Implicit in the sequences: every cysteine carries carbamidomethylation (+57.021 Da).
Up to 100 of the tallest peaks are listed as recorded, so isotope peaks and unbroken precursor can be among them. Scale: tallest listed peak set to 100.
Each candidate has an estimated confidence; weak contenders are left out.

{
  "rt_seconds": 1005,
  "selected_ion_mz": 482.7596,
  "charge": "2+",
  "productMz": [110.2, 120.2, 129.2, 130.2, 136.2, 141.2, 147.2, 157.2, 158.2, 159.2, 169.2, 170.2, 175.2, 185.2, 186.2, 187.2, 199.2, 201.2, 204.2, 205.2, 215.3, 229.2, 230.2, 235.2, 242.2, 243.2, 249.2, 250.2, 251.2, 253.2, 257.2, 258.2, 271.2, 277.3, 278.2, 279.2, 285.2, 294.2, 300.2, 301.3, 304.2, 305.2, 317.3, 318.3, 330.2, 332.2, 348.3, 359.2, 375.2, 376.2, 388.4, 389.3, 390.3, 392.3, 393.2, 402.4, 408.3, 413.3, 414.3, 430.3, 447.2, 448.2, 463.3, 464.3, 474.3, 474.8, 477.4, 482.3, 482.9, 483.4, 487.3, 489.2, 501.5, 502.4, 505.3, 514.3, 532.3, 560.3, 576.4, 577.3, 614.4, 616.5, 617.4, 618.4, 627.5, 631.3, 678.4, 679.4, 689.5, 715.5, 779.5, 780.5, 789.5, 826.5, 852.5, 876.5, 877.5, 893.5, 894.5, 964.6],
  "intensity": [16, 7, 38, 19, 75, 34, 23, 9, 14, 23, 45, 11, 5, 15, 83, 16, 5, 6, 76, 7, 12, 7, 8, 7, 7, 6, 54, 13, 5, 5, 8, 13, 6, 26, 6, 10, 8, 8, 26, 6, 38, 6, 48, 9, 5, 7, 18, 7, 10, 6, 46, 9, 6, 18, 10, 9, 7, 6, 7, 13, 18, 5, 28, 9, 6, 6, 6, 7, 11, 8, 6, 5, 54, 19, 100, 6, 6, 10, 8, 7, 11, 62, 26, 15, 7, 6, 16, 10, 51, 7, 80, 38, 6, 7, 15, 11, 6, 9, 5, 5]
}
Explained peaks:
mz,ion
147.2,y1 +K
204.2,y2 +G
317.3,y3 +I
388.4,y4 +A
501.5,y5 +L
616.5,y6 +D
779.5,y7 +Y
893.5,y8 +N
186.2,b2 +AN
577.3,b5 +YDL
129.2,y1-H2O
876.5,y8-NH3
169.2,b2-NH3
332.2,b3-NH3
560.3,b5-NH3
631.3,b6-NH3
158.2,a2
447.2,b4-NH3 or y8^2
136.2,immonium Y
389.3,y4 M+1
502.4,y5 M+1
617.4,y6 M+1
780.5,y7 M+1
877.5,y8-NH3 M+1
894.5,y8 M+1
Top hit: ANYDLAIGK
Probability: 0.99
Competing matches: none found
Formula: C43H69N11O14; Monoisotopic mass: 963.5025 Da; Error: +2.2 ppm; Cleavages seen: 8 of 8; Stretches of unproven order: none

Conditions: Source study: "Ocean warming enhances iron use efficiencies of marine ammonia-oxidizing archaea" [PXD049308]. The sample was sourced from Nitrosopumilus maritimus SCM1. Experimental condition: strain: SCM1; material: whole cells; medium: trace metal clean medium with 1 mM ammonia. Proteins were cut into peptides with trypsin. Mass spectrometer: Orbitrap Fusion. The fragment scans are low resolution (about ±0.5 m/z).